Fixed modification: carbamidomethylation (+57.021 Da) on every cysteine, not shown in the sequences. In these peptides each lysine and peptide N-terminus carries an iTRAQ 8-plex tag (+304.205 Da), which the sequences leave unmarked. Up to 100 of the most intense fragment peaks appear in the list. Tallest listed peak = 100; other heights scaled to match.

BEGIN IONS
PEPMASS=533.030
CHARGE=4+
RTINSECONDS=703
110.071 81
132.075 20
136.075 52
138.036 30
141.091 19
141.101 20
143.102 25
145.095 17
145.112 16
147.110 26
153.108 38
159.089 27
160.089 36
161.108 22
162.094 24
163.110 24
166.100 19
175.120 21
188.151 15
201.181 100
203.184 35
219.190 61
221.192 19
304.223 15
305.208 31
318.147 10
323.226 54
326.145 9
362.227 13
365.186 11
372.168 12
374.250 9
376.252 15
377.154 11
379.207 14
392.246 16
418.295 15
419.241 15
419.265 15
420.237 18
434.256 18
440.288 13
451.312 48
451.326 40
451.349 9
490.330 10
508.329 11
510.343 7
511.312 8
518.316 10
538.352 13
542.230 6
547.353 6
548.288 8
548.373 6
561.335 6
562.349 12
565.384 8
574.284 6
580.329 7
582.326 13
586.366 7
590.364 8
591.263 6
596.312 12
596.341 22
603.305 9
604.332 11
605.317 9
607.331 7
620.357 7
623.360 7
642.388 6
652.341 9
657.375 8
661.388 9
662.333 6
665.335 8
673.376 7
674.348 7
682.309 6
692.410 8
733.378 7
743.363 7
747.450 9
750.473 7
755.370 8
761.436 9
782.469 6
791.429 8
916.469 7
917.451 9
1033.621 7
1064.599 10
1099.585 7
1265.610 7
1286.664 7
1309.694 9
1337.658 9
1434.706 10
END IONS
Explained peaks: 175.120 is y1; 379.207 is y3; 603.305 is y5; 1337.658 is y12; 1434.706 is y13; 392.246 is b1; 596.341 is b3; 607.331 is b9++; 652.341 is b16+++; 110.071 is H immonium
Peptide: SFGVPGNHLGQQSHGFR
Posterior probability: 90%
Lower-ranked matches: none
PTMs: only the fixed ones
Formula: C87[13C]7H141N30[15N]O26
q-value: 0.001
Measured neutral mass: 2128.091 Da
Stretches of unproven order: F2-G3, G6-L9, G10-Q12, S13-H14, G15-F16

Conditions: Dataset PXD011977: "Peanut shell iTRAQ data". Source species: Arachis hypogaea. The sample: run type: fraction series; material: shell; extract: high-pH reversed-phase peptide fraction; itraq channels: mixed treatment conditions. The enzyme used for digestion was trypsin. The experiment used TripleTOF 5600 as its mass spectrometer.